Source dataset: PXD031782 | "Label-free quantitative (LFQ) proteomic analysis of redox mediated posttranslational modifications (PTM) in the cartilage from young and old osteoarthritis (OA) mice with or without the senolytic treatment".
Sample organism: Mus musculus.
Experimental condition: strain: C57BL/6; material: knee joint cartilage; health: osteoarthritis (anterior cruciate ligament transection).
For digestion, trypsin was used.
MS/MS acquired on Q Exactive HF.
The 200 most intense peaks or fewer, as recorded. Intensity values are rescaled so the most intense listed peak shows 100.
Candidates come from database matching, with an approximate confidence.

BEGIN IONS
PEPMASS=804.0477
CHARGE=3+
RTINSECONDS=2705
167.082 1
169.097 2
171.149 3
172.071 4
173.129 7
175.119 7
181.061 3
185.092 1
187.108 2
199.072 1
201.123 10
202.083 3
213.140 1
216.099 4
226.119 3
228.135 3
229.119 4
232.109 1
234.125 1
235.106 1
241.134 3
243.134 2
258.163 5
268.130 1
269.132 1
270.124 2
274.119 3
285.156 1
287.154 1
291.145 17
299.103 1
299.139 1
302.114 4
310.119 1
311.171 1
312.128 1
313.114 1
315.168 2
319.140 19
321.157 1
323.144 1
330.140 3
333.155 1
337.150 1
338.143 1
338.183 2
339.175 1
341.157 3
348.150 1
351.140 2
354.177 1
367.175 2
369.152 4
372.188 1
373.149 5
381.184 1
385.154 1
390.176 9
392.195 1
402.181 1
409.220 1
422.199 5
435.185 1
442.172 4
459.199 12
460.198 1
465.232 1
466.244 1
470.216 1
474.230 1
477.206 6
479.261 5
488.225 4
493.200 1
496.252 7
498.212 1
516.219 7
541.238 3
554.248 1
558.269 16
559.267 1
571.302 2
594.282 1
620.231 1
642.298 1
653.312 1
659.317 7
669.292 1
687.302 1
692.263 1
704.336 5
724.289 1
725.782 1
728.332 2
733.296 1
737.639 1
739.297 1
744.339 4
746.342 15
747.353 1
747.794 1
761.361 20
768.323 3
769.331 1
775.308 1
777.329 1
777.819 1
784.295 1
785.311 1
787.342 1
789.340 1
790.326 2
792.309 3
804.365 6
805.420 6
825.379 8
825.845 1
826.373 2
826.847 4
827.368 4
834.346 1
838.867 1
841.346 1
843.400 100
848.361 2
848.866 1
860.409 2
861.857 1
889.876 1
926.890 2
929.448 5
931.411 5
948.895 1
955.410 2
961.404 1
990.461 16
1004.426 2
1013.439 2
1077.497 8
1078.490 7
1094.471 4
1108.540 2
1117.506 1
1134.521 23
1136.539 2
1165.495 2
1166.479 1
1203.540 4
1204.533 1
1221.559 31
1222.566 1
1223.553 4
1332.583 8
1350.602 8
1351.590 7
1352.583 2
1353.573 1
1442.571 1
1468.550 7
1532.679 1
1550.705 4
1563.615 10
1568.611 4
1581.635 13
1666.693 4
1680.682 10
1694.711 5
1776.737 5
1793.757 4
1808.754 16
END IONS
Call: [Carbamidomethyl]-NFASVQGVSLESGSFPSYSAYR
Confidence: 0.90
Modified residues: carbamidomethylation on the N-terminus | Intensity explained: 60% | Bonds covered: 19 of 21 | Protein: Collagen alpha-1(XII) chain (Col12a1, Q60847) | Protein's organism: Mus musculus
Peak annotations: {"167.082": "int. PS-H2O", "169.097": "int. SV-H2O", "172.071": "b1", "173.129": "int. SL-CO", "175.119": "y1", "185.092": "int. PS", "187.108": "int. SV", "201.123": "int. SL", "228.135": "int. VQ", "235.106": "int. SF", "243.134": "int. LE", "285.156": "int. VQG", "291.145": "a2", "302.114": "b2-NH3", "315.168": "int. SVQ", "319.140": "b2", "321.157": "y2-NH3", "338.183": "y2", "372.188": "int. SVQG", "373.149": "b3-NH3", "390.176": "b3", "392.195": "y3-NH3", "409.220": "y3", "422.199": "y7++", "435.185": "int. PSYS", "459.199": "b4-H2O", "460.198": "b4-H2O isotope", "477.206": "b4", "496.252": "y4", "558.269": "b5-H2O", "559.267": "b5-H2O isotope", "642.298": "y5-NH3", "659.317": "y5", "669.292": "int. PSYSAY", "687.302": "b6-NH3", "704.336": "b6", "728.332": "y6-H2O", "744.339": "b7-NH3", "746.342": "y6", "747.353": "y6 isotope", "761.361": "b7", "825.379": "y15++", "843.400": "y7", "929.448": "b9-H2O", "990.461": "y8", "1077.497": "y9", "1117.506": "y10-NH3", "1134.521": "y10", "1203.540": "y11-H2O", "1204.533": "y11-H2O isotope", "1221.559": "y11", "1222.566": "y11 isotope", "1332.583": "y12-H2O", "1350.602": "y12", "1532.679": "y14-H2O", "1550.705": "y14"}